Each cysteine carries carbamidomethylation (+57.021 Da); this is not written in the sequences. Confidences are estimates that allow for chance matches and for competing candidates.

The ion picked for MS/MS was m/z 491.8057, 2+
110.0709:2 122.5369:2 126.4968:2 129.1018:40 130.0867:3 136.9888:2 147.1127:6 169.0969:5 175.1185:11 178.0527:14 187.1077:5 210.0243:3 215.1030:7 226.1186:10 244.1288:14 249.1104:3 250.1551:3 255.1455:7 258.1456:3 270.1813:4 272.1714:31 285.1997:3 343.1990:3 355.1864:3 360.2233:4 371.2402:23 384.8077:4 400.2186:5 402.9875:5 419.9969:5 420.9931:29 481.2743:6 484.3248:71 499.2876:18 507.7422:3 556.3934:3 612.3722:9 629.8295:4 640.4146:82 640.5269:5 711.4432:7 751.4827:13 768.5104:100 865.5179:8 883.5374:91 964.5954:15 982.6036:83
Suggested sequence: VDKK(+27.99)IVPR
Reliability: fairly confident
Elemental formula: C44H79N13O12
Mass error: -0.3 ppm
Bond coverage: 7 of 7
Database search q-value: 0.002
Measured neutral mass: 981.597 Da
Annotation: 175.1185 -> y1, 272.1714 -> y2, 371.2402 -> y3, 484.3248 -> y4, 640.4146 -> y5, 768.5104 -> y6, 883.5374 -> y7, 215.1030 -> b2, 343.1990 -> b3, 499.2876 -> b4, 612.3722 -> b5, 711.4432 -> b6, 255.1455 -> y2-NH3, 751.4827 -> y6-NH3, 481.2743 -> b4-H2O, 187.1077 -> a2, 982.6036 -> parent, 244.1288 -> internal DK, 270.1813 -> internal K(+27.99)I, 400.2186 -> internal DKK(+27.99)

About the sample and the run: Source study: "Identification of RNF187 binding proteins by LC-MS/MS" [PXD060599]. Organism of origin: Homo sapiens. The study asks which proteins bind the E3 ubiquitin ligase RNF187 in human spermatogonial stem cells. A human spermatogonial stem cell line was transfected with either a GFP control plasmid or a Flag-RNF187 plasmid. Anti-Flag immunoprecipitates were analysed by in-gel digestion and label-free LC-MS/MS. The sample: strain: human spermatogonial stem cell line; material: cell lysate immunoprecipitate; treatment: Flag-RNF187 bait (anti-Flag IP); genotype: overexpression of Flag-RNF187; medium: DMEM/F-12 with 10% FBS; extract: anti-Flag immunoprecipitation, in-gel tryptic digest. The digestion used trypsin. Measurements were performed with Orbitrap Fusion Lumos as the instrument. Note that fragments of known charge are reported as if singly charged.